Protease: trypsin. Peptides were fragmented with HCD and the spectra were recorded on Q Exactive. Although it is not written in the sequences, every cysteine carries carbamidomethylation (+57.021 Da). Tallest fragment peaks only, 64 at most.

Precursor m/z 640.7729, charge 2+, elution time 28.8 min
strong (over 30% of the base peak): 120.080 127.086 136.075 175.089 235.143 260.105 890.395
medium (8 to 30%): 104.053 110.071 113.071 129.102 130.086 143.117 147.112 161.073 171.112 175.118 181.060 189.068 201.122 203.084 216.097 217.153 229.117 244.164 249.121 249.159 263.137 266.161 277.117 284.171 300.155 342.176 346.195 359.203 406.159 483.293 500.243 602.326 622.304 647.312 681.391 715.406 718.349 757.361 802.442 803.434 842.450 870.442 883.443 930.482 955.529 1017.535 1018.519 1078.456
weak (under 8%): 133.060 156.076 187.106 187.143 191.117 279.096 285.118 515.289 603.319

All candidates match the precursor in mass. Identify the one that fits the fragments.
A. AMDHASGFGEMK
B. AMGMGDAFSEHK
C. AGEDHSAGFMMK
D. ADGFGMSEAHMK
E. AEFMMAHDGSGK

B.

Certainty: 0.99
Explained peaks:
Imm-M	104.05
Imm-H	110.07
Imm-F	120.08
y1-H2O	129.10
y1-NH3	130.09
y1	147.11
a2	175.09
b2	203.08
b3	260.11
y2-H2O	266.16
y2	284.17
y4	500.24
y5	647.31
y6	718.35
y8	890.40
y10	1078.46